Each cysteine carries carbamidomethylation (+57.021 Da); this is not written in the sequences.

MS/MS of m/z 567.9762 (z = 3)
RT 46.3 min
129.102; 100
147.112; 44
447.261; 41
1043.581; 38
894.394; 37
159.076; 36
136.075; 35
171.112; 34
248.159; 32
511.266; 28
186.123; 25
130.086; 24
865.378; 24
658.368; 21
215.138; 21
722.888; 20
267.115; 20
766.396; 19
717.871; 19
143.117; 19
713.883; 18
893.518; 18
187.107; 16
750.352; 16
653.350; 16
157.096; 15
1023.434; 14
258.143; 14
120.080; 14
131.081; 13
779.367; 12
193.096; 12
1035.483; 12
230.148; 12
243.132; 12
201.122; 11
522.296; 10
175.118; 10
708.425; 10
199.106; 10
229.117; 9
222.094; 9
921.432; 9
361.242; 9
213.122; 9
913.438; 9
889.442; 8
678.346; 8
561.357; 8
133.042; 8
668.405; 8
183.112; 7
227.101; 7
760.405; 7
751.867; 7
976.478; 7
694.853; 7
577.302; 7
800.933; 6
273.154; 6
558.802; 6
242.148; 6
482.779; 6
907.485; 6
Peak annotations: 147.112 y1 +K; 248.159 y2 +T; 361.242 y3 +L; 561.357 y5 +TV; 708.425 y6 +F; 1043.581 y9 +PTH; 522.296 y9^2; 658.368 y12^2 +SGK; 722.888 y13^2 +E; 800.933 y15^2 +GV; 159.076 b2 +TG; 258.143 b3 +V; 129.102 y1-18; 130.086 y1-17; 713.883 y13-18^2; 976.478 b10-18; 131.081 a2; 230.148 a3; 273.154 int(SGK); 120.080 Imm-F
Leading candidate: TGVESGKPTHFTVLTK, probability 0.99
Modified residues: none
Molecular formula: C76H124N20O24
Mass error: -1.7 ppm
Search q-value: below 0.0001
Source protein: Filamin B (FLNB, A0A671XTP3)
Position in protein: 871-886

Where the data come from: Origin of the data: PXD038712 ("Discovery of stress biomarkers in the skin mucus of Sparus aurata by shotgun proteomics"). The sample originates from Sparus aurata. Experimental condition: material: skin mucus; treatment: hypoxia. The sample was digested using trypsin. Measured on Q Exactive.